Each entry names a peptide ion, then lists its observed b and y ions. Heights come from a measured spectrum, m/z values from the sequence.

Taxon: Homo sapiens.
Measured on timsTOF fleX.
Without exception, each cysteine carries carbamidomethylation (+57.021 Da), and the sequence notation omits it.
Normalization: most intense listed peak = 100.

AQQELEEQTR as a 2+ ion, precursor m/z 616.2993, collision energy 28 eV
    200.103, 30% [b2]
    457.204, 36% [b4]
    533.268, 40% [y4]
    570.288, 48% [b5]
    662.310, 100% [y5]
    699.331, 40% [b6]
    775.394, 13% [y6]
    828.373, 31% [b7]
    904.437, 28% [y7]
    1032.496, 15% [y8]
    1057.480, 36% [b9]

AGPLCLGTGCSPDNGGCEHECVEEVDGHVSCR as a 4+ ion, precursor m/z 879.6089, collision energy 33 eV
    499.233, 38% [b5]
    669.339, 60% [b7]
    770.387, 17% [b8]
    827.408, 87% [b9]
    830.357, 74% [y7]
    1172.952, 64% [y20++]
    1343.536, 100% [b25++]

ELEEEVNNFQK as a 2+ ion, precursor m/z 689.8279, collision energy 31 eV
    372.177, 90% [b3]
    422.240, 55% [y3]
    501.219, 100% [b4]
    536.283, 83% [y4]
    630.262, 37% [b5]
    650.326, 50% [y5]
    729.330, 80% [b6]
    749.394, 79% [y6]
    878.437, 15% [y7]
    1007.479, 29% [y8]
    1136.522, 37% [y9]

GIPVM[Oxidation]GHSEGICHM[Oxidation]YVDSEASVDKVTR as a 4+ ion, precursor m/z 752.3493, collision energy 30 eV
    438.251, 100% [y8++]
    546.288, 81% [y10++]
    618.357, 18% [y5]
    653.336, 72% [y12++]
    696.313, 38% [b13++]
    717.425, 38% [y6]
    804.457, 46% [y7]
    808.385, 9% [y14++]
    1247.060, 47% [y22++]